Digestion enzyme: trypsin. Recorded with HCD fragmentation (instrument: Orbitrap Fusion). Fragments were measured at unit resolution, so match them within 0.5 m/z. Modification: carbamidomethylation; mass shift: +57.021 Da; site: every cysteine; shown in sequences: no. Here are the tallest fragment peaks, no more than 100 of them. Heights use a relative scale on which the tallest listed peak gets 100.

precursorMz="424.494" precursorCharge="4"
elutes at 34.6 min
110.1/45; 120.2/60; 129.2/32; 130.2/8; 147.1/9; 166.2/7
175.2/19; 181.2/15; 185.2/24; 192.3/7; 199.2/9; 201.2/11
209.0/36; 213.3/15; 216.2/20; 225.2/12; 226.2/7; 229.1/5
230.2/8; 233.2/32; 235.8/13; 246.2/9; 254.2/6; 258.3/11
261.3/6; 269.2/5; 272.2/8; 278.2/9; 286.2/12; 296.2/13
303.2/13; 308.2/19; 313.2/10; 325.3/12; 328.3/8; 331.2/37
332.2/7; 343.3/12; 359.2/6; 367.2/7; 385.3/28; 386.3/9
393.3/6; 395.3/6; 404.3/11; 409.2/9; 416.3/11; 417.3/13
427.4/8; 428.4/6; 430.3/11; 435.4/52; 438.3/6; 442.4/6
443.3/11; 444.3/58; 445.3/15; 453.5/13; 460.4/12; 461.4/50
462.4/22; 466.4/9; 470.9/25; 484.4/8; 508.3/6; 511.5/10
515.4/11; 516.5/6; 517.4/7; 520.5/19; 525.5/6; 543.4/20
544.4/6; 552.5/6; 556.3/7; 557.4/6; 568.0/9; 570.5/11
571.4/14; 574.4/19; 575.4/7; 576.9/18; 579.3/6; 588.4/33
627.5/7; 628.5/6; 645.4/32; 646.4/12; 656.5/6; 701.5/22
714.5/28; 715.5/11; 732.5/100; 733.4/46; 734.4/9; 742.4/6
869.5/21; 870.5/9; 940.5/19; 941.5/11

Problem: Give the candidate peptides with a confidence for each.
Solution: SKDIVLVAHSALGTQR - firm

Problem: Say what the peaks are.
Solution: 110.1 -> H immonium, 166.2 -> b3++, 175.2 -> y1, 199.2 -> b2-NH3, 216.2 -> b2, 272.2 -> b5++, 286.2 -> y2-NH3, 303.2 -> y2, 313.2 -> b3-H2O, 331.2 -> b3, 404.3 -> y3, 416.3 -> a4, 435.4 -> y8++, 443.3 -> y4-H2O, 444.3 -> b4, 445.3 -> b4 13C, 461.4 -> y4, 470.9 -> y9++, 515.4 -> a5, 520.5 -> y10++, 543.4 -> b5, 544.4 -> b5 13C, 556.3 -> y5-H2O, 574.4 -> y5, 575.4 -> y5 13C, 576.9 -> y11++, 627.5 -> y6-H2O, 645.4 -> y6, 646.4 -> y6 13C, 656.5 -> b6, 714.5 -> y7-H2O, 715.5 -> y7-H2O 13C, 732.5 -> y7, 733.4 -> y7 13C, 869.5 -> y8, 870.5 -> y8 13C, 940.5 -> y9, 941.5 -> y9 13C

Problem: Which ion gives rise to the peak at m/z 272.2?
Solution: m/z 272.2 = b5++; the first 5 residues (SKDIV), charge 2+.

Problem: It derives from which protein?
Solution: Aldo-keto reductase family 1 member C4 (AKR1C4, P17516), residues 208 to 223.

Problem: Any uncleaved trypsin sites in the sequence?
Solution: 1, namely after K2.

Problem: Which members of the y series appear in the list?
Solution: y1, y2, y3, y4, y5, y6, y7, y8, y9, y10 and y11.